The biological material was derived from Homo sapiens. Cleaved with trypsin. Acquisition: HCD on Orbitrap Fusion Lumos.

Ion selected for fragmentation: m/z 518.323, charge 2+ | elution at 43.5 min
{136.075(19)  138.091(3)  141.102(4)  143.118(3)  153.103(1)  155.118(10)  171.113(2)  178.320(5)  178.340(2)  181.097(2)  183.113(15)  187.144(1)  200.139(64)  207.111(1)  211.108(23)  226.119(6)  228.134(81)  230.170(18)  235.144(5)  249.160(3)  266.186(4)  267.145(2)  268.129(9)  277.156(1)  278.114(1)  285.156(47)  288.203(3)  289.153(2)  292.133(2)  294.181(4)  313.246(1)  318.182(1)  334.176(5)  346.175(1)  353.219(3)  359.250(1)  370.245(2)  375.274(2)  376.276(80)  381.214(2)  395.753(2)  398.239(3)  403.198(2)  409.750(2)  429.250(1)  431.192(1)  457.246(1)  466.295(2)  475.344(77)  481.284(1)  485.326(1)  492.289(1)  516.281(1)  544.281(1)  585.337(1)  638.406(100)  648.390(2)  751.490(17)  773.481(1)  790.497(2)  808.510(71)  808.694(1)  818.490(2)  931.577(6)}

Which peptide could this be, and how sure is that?
NLGLYVK[TMT6plex] (0.98)

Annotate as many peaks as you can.
136.075 is Imm-Y; 143.118 is internal-LG-CO; 171.113 is internal-LG; 200.139 is a2; 211.108 is b2-NH3; 228.134 is b2; 230.170 is cleaved tag; 249.160 is internal-LY-CO; 267.145 is b3-H2O; 268.129 is b3-NH3; 277.156 is internal-LY; 285.156 is b3; 334.176 is internal-GLY; 359.250 is y1-NH3; 370.245 is a4; 376.276 is y1; 381.214 is b4-NH3; 398.239 is b4; 475.344 is y2; 544.281 is b5-NH3; 638.406 is y3; 751.490 is y4; 808.510 is y5

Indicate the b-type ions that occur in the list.
b2, b3 and b4.

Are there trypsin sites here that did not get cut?
No site was missed.

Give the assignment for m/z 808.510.
The identity of the m/z 808.510 peak is y5: the last 5 residues (GLYVK), charge 1+.